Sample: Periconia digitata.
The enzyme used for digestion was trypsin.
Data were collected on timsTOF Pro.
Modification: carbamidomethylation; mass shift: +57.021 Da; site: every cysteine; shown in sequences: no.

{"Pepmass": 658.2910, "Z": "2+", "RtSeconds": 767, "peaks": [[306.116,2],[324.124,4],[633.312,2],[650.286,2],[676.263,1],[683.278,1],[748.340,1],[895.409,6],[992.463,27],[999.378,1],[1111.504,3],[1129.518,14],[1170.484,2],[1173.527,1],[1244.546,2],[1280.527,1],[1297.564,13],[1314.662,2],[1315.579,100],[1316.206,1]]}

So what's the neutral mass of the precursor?
The expression (m/z − 1.00728) × 2 evaluates to 1314.567 Da.

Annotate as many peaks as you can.
y6 633.312
y7 748.340
y8 895.409
y9 992.463
y10 1129.518
y11 1244.546
b3 324.124
b6 683.278
b9 999.378
y10-H2O 1111.504
b3-H2O 306.116
prec 1315.579

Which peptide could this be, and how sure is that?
{"ADHPFDNSDGLK": 0.99}